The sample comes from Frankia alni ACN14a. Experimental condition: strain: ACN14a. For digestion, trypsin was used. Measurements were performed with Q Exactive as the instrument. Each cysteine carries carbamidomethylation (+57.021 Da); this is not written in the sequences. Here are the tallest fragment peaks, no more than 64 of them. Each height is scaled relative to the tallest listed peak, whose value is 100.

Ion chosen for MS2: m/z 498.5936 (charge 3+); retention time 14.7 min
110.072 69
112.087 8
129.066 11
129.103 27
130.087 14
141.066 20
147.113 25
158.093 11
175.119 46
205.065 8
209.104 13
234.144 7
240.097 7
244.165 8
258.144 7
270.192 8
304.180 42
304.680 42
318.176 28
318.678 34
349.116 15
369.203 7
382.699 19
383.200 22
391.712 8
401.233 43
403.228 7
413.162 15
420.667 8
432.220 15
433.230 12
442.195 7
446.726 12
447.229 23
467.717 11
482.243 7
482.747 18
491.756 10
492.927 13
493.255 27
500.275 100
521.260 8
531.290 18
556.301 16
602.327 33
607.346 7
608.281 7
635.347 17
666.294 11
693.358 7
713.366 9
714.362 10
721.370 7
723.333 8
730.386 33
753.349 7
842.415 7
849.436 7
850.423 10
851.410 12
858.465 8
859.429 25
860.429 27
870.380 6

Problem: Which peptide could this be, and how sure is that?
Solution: RLMPHEQAVQER
Posterior probability: 0.99
Close rivals: none

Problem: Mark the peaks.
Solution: {"y1": 175.119, "y3": 432.220, "y4": 531.290, "y5": 602.327, "y6": 730.386, "y7": 859.429, "b2": 270.192, "b3": 401.233, "b5": 635.347, "b5++": 318.176, "b6++": 382.699, "b7++": 446.726, "b8++": 482.243, "y1-NH3": 158.093, "y6-NH3": 713.366, "Imm-H": 110.072, "Imm-R-NH3": 112.087, "y7 iso1": 860.429}

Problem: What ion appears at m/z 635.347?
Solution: It is b5 at m/z 635.347: the first 5 residues (RLMPH), charge 1+.

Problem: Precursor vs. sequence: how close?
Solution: We calculate m/z 498.5929, so the error is +1.4 ppm.

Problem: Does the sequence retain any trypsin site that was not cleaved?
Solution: missed=1; after R1.

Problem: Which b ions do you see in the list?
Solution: b2, b3, b5, b6, b7 and b8.